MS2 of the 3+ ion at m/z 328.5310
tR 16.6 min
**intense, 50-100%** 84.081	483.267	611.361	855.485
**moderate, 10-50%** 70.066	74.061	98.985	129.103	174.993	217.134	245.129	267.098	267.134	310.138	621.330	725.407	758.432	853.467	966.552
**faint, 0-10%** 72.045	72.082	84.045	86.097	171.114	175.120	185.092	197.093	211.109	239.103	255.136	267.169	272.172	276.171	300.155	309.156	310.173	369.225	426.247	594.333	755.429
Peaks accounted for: P immonium (70.066), K-NH3 immonium (84.081), y1 (175.120), y2 (272.172), internal GGPP (309.156), y3 (369.225), y4 (426.247), y5 (483.267), y6-NH3 (594.333), y6 (611.361), y7 (758.432), y8 (855.485)
Best hit: KPFKGGPPR
Est. probability: 0.99
Calculated mass: 982.5712 Da | Precursor mass error: -0.1 ppm | Explained intensity: 50% | Bonds covered: 8 of 8 | Protein match: SAFB-like transcription modulator (SLTM, Q9NWH9) | Position in protein: 1024-1032 | Organism: Homo sapiens

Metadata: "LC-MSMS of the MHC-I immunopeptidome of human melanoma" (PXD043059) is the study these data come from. Sample source (organism): Homo sapiens. Experimental condition: extract: MHC class I immunoprecipitated peptides. The peptides were analyzed without enzymatic digestion. MS instrument: orbitrap.